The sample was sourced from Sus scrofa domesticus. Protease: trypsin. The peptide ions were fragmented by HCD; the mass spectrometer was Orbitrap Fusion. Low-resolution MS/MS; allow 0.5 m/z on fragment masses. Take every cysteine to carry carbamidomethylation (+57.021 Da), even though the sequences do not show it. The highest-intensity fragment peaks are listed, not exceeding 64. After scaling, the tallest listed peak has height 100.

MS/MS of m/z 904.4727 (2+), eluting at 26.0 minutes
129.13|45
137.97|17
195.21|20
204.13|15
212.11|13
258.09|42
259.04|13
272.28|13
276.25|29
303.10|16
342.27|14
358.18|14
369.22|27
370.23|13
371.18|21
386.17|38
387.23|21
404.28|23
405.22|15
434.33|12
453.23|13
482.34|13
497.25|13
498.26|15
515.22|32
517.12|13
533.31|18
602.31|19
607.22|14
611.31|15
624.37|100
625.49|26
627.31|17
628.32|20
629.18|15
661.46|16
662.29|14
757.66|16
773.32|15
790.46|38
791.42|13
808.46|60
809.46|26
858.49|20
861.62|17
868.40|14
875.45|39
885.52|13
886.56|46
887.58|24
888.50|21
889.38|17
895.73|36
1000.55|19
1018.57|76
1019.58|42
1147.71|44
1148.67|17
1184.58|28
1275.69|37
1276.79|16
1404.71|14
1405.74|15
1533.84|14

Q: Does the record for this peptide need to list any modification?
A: No modifications to list.

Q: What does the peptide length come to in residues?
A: It contains 16 residues.

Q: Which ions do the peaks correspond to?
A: 272.28 y2+, 624.37 y6+, 808.46 y8+, 453.23 y9++, 1018.57 y10+, 1147.71 y11+, 1275.69 y12+, 1404.71 y13+, 276.25 b2+, 404.28 b3+, 533.31 b4+, 661.46 b5+, 790.46 b6+, 1000.55 b8+, 1184.58 b10+, 386.17 b3-H2O+, 515.22 b4-H2O+, 773.32 b6-NH3+, 885.52 b7-H2O+, 875.45 a7+, 895.73 prec-H2O++, 625.49 y6+ isotope, 809.46 y8+ isotope, 1019.58 y10+ isotope, 1148.67 y11+ isotope, 1276.79 y12+ isotope

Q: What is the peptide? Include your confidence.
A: KFQEQELPPSPPSAPR
P(correct): 0.99

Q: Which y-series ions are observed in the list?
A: y2, y6, y8, y9, y10, y11, y12 and y13.

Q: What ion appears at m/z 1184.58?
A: mz=1184.58; ion=b10+; description=the first 10 residues (KFQEQELPPS), charge 1+